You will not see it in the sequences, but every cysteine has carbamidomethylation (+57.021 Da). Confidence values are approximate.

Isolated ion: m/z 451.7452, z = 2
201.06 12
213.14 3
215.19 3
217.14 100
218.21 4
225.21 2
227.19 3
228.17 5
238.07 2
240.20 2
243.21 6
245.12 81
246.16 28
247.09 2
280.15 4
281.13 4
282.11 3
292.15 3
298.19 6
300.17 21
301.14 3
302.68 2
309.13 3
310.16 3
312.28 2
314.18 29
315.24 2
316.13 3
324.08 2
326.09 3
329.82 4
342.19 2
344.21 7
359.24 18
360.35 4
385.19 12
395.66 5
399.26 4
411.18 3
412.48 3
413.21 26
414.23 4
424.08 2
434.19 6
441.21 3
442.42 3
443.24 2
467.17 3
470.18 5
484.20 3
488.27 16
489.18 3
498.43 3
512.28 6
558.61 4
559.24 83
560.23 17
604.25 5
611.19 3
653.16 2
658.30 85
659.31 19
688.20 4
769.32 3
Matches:
* DEVAELVK	secure
Chemical formula: C39H67N9O15; Monoisotopic mass: 901.4757 Da; Precursor mass error: +0.2 ppm; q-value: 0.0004; From protein: Delta-aminolevulinic acid dehydratase (hemB, P30950); Protein positions: 63-70; Observed mass: 901.476 Da
Annotation:
217.14: a2
245.12: b2
316.13: a3
326.09: b3-18
344.21: b3
359.24: y3
360.35: y3 M+1
385.19: y7-18^2
488.27: y4
489.18: y4 M+1
559.24: y5
560.23: y5 M+1
658.30: y6
659.31: y6 M+1

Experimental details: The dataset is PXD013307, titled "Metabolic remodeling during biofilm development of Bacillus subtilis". Sample source (organism): Bacillus subtilis subsp. subtilis NCIB 3610 = ATCC 6051 = DSM 10. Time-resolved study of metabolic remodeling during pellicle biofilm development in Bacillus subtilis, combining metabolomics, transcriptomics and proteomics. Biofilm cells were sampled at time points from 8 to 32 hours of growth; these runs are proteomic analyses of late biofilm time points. Sample details: strain: NCIB 3610; material: pellicle biofilm cells; time: 32 h. The protein sample was treated with trypsin for digestion. Fragmentation type: HCD. Low-resolution MS/MS; allow 0.5 m/z on fragment masses.